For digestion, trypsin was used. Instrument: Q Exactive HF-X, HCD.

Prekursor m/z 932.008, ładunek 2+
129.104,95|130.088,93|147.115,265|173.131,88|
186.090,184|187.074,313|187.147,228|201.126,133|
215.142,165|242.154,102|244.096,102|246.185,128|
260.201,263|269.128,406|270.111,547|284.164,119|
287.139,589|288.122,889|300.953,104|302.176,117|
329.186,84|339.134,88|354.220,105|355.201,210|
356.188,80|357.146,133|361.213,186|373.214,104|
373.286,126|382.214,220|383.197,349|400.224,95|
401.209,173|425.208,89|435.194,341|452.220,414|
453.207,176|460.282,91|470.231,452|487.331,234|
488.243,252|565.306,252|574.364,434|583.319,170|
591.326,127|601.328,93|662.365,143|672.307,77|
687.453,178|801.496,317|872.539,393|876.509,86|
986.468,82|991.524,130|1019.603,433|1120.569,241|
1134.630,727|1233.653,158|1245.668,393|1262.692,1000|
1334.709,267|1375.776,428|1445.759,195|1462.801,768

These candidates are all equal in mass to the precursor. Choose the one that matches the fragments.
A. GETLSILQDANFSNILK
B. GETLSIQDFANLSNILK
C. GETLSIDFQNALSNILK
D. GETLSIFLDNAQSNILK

(B)

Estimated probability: 0.99
Matched peaks: 129.10 (y(1)-H2O+), 130.09 (y(1)-NH3+), 147.12 (y(1)+), 173.13 (internal-LS-CO), 187.07 (b(2)+), 187.15 (internal-TL-CO), 201.13 (internal-LS), 215.14 (internal-TL), 242.15 (internal-IQ), 244.10 (internal-QD), 260.20 (y(2)+), 270.11 (b(3)-H2O+), 284.16 (internal-TLS-H2O), 288.12 (b(3)+), 302.18 (internal-TLS), 329.19 (internal-SIQ), 373.21 (a(4)+), 373.29 (y(3)+), 383.20 (b(4)-H2O+), 401.21 (b(4)+), 470.23 (b(5)-H2O+), 487.33 (y(4)+), 488.24 (b(5)+), 574.36 (y(5)+), 583.32 (b(6)-H2O+), 601.33 (b(6)+), 687.45 (y(6)+), 801.50 (y(7)+), 872.54 (y(8)+), 1019.60 (y(9)+), 1134.63 (y(10)+), 1245.67 (y(11)-NH3+), 1262.69 (y(11)+), 1375.78 (y(12)+), 1462.80 (y(13)+)
Probable second peptide in the scan: ANTIQTLEDTLAMVDVK (2+, m/z 931.49): 186.09 (b(2)+), 246.19 (y(2)+), 287.14 (b(3)+), 361.21 (y(3)+), 400.22 (b(4)+), 460.28 (y(4)+), 591.33 (y(5)+), 662.37 (y(6)+), 991.52 (y(9)+), 1120.57 (y(10)+), 1233.65 (y(11)+), 1334.71 (y(12)+)